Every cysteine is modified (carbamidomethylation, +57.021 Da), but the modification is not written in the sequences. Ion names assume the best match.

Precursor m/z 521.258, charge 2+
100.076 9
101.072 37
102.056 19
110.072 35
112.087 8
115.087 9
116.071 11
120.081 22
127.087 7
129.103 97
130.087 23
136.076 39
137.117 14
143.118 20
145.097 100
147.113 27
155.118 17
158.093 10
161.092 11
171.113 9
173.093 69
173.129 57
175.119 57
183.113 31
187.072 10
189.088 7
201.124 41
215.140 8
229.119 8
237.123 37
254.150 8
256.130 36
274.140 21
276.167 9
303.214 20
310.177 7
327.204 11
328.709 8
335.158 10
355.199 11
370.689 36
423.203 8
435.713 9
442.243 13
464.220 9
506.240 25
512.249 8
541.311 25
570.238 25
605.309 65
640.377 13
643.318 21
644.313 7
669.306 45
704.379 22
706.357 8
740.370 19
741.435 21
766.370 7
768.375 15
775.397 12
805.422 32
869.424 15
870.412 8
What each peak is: 145.097 is a2; 173.093 is b2; 605.309 is y5-64; 175.119 is y1; 669.306 is y5; 256.130 is b3-18; 805.422 is y7-64; 506.240 is y4-64; 570.238 is y4; 704.379 is y6-64; 274.140 is b3; 869.424 is y7; 768.375 is y6; 355.199 is b4-18; 158.093 is y1-17; 335.158 is y5(2+); 276.167 is y2; 512.249 is p-18(2+); 112.087 is imm R-17; 423.203 is y3
Proposed peptide: TATVVM[Oxidation]M[Oxidation]TR
ID confidence: high
Calculated mass: 1040.4995 Da
Explained intensity: 41%
Cleavages seen: 7 of 8
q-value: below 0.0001
Source protein: Receptor-type tyrosine-protein phosphatase F (PTPRF, P10586)
Position in protein: 1443-1451
Measured neutral mass: 1040.501 Da

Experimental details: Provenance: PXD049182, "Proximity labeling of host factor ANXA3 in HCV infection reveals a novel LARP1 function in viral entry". The sample: organism: Homo sapiens; hepatitis C virus; strain: Huh7.5; material: cell lysate streptavidin pull-down; extract: biotinylated proteins, streptavidin enrichment, in-gel trypsin digest. Enzymatic digestion was performed using trypsin. Spectra were recorded on Q Exactive using HCD fragmentation.